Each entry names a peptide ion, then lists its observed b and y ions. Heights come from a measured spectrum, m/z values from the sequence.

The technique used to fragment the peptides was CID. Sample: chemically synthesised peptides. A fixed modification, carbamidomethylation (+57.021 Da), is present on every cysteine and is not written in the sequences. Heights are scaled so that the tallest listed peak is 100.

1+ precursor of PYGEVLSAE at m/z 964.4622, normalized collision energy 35
318.145 8% (b3),
419.214 5% (y4),
447.187 35% (b4),
518.282 19% (y5),
546.256 39% (b5),
647.325 5% (y6),
659.340 100% (b6),
704.346 11% (y7),
746.372 75% (b7),
817.409 74% (b8),
867.409 6% (y8)

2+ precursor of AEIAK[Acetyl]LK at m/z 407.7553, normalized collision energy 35
147.113 1% (y1),
201.087 43% (b2),
260.197 4% (y2),
307.715 8% (y5^2),
314.171 13% (b3),
372.237 1% (y6^2),
385.208 5% (b4),
430.302 9% (y3),
501.340 40% (y4),
555.314 3% (b5),
614.424 100% (y5),
668.398 4% (b6)

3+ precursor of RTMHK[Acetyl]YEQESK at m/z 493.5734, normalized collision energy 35
147.113 6% (y1),
234.145 25% (y2),
246.127 2% (y4^2),
258.156 22% (b2),
263.631 12% (b4^2),
310.648 8% (y5^2),
348.684 65% (b5^2),
363.187 6% (y3),
389.197 29% (b3),
392.180 5% (y6^2),
430.216 26% (b6^2),
477.232 71% (y7^2),
526.255 59% (b4),
545.762 17% (y8^2),
558.766 33% (b8^2),
611.282 65% (y9^2),
620.289 32% (y5),
623.288 100% (b9^2),
661.806 3% (y10^2),
666.804 49% (b10^2),
696.361 15% (b5),
783.352 61% (y6),
859.424 8% (b6),
953.457 13% (y7),
988.467 4% (b7)

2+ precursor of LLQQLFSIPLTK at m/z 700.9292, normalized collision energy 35
227.175 2% (b2),
248.160 3% (y2),
355.234 4% (b3),
361.245 2% (y3),
458.297 100% (y4),
459.787 30% (y8^2),
483.293 5% (b4),
571.381 16% (y5),
587.845 25% (y10^2),
596.377 22% (b5),
644.387 4% (y11^2),
658.413 30% (y6),
743.445 13% (b6),
805.482 52% (y7),
830.477 8% (b7),
918.566 15% (y8),
943.561 28% (b8),
1046.625 14% (y9),
1153.698 1% (b10),
1174.683 5% (y10),
1254.746 1% (b11)